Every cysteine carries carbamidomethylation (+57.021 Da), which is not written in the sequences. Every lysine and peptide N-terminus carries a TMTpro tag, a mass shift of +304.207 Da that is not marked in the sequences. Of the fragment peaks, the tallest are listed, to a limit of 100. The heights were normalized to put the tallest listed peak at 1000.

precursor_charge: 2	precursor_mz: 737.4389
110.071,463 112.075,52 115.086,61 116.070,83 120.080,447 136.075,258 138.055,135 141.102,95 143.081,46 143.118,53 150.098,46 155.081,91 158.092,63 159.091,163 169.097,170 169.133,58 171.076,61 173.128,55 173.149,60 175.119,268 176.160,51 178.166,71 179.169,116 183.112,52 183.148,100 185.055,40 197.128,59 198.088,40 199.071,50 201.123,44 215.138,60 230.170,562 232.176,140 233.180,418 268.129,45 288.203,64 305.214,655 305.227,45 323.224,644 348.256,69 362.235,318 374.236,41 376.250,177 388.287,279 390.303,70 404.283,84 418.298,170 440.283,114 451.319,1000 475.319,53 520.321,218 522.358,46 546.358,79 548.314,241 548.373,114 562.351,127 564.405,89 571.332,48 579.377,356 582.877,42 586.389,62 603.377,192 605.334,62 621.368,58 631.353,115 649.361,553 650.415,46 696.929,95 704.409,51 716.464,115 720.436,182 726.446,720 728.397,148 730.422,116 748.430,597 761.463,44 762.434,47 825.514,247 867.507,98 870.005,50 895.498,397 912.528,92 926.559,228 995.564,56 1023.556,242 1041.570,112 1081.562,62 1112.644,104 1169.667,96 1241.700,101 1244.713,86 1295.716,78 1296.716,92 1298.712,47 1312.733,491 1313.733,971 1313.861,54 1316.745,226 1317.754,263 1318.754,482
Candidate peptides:
1. GWTVFQK	99%
Molecular formula: C58[13C]14H110N12[15N]4O16
Precursor mass error: -0.3 ppm
Intensity explained: 41%
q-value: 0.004
Source protein: Fibrinogen gamma chain (FGG, P02679)
Organism: Homo sapiens
Measured neutral mass: 1472.863 Da
Termini: one end was not made by the enzyme
What each peak is: y1 451.32; y2 579.38; y3 726.45; y4 825.51; y5 926.56; y6 1112.64; b1 362.24; b2 548.31; b3 649.36; b4 748.43; b5 895.50; b6 1023.56; y2-NH3 562.35; b3-H2O 631.35; b4-H2O 730.42; a2 520.32; a3 621.37; a4 720.44; a5 867.51; a6 995.56; Imm-F 120.08; Imm-W 159.09; intact tag 305.21

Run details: Sample source (organism): Homo sapiens. For digestion, trypsin was used. Spectra were recorded on Orbitrap Exploris 480 using HCD fragmentation.